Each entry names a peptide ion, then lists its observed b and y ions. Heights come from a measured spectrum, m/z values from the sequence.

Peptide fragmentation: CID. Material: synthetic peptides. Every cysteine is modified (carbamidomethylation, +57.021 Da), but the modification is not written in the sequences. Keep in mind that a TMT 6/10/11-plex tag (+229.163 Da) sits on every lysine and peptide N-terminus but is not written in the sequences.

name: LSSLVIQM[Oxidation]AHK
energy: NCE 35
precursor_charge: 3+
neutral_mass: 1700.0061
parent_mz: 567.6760
mz_values: [257.171,366.207,376.276,430.286,486.779,513.335,584.372,630.402,663.376,679.887,729.471,731.407,842.555,970.613]
intensity_values: [333,222,778,111,333,889,444,333,222,111,1000,222,444,111]
annotation: ["y2²⁺","y4²⁺","y1","b2","y6²⁺","y2","y3","b4","b10²⁺","y10²⁺","b5","y4","b6","b7"]

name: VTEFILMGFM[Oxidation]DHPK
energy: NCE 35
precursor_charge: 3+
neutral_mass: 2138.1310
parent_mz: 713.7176
mz_values: [305.697,376.276,473.328,538.773,559.329,604.294,610.387,706.397,725.414,819.481,833.912,872.450,905.957,932.565,1063.606,1076.540,1120.627,1267.696,1529.758]
intensity_values: [105,158,1000,105,105,158,105,105,53,421,211,53,158,263,158,53,105,53,53]
annotation: ["y3²⁺","y1","y2","y7²⁺","b3","y8²⁺","y3","b4","y4","b5","b12²⁺","y5","y13²⁺","b6","b7","y7","b8","b9","b11"]

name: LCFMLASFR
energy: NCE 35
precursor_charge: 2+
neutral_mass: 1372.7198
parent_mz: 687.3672
mz_values: [322.187,343.254,409.219,480.257,503.285,516.244,593.341,650.353,724.381,781.394,871.449,894.478,965.515,1031.480,1052.547,1199.615]
intensity_values: [60,310,80,140,320,10,170,410,220,830,340,730,680,1000,400,100]
annotation: ["y2","b1","y3","y4","b2","y8²⁺","y5","b3","y6","b4","y7","b5","b6","y8","b7","b8"]

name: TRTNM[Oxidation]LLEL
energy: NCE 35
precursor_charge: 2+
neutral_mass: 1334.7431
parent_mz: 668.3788
mz_values: [481.768,538.310,602.831,1075.613]
intensity_values: [222,556,1000,111]
annotation: ["b6²⁺","b7²⁺","b8²⁺","b7"]